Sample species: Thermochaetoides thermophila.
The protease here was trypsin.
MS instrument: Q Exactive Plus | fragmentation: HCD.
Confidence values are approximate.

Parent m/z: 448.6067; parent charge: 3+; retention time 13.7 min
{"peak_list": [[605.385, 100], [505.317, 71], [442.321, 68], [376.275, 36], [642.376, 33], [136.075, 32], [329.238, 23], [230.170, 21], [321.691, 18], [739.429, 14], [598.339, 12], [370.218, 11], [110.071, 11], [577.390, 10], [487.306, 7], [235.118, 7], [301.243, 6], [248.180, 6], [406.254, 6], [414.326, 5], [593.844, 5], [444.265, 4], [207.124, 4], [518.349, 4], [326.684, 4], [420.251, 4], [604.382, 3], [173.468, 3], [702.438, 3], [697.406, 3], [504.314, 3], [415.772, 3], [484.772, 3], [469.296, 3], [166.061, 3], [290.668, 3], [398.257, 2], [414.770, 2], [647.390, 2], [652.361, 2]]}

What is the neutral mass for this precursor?
The neutral mass is 1342.798 Da, from (m/z − 1.00728) × 3.

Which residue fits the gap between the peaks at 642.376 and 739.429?
The observed gap, 97.053, agrees with the residue mass of proline (P), 97.053.

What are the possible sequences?
[+229.1629]-VIYPHEK[+229.1629] (confident, 99%)

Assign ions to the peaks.
  376.275 y1
  505.317 y2
  642.376 y3
  321.691 y3 2+
  739.429 y4
  370.218 y4 2+
  329.238 b1
  442.321 b2
  605.385 b3
  702.438 b4
  420.251 b5 2+
  484.772 b6 2+
  487.306 y2-H2O
  301.243 a1
  414.326 a2
  577.390 a3
  207.124 internal PH-CO
  235.118 internal PH
  110.071 immonium H
  136.075 immonium Y
  230.170 tag ion

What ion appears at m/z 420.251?
Identity of m/z 420.251: b5 2+ - the first 5 residues (VIYPH), charge 2+.